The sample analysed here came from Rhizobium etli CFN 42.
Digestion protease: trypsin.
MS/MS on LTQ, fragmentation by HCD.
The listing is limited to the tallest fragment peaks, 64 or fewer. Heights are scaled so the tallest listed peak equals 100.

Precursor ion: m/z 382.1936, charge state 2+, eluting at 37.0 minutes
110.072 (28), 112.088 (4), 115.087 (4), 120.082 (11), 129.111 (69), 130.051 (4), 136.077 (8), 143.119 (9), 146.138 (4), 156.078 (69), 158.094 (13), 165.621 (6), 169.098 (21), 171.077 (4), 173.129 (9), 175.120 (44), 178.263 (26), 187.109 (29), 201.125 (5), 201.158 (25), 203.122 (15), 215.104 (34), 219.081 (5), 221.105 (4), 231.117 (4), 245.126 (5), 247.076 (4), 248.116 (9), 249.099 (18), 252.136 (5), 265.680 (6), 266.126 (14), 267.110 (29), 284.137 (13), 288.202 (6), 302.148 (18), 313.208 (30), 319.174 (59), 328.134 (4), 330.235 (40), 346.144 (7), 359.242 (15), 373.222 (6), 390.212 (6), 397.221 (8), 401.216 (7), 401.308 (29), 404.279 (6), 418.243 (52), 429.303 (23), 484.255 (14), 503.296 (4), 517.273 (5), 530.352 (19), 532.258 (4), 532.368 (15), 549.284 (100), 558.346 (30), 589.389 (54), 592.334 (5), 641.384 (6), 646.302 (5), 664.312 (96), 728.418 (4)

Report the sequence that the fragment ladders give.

The neutral mass calculated from the precursor m/z 382.1936 and charge 2+ is 762.373 Da.

From a start of water plus a proton (19.018), the y ions read from the C-terminal end:
y1 175.120: +156.102 = R
y3 319.174: +144.054 = perhaps G + S (order unknown)
y4 418.243: +99.069 = V
y5 549.284: +131.041 = M
y6 664.312: +115.028 = D
MH+ minus the last y ion: 99.07 = V

The b series is read from the N-terminus and starts from a proton (1.007):
b2 215.104: +214.097 = perhaps D + V (order unknown)
b3 346.144: +131.040 = M

Combined: VDMV<gap 144.054>R. These steps give only the mass of each gap.

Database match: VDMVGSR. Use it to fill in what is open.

144.054 Da is GS, whose residues add up to 144.053.
Its calculated mass is 762.369 Da, and the precursor gives 762.373.

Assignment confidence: confident, 99%
Annotation: y5 (549.284), y6 (664.312), y3 (319.174), y4 (418.243), y1 (175.120), b2 (215.104), a2 (187.109), y3-NH3 (302.148), y1-NH3 (158.094), b3 (346.144), y4-NH3 (401.216), y2-NH3 (245.126), y6-H2O (646.302), b3-H2O (328.134), immonium R-NH3 (112.088), y5-NH3 (532.258)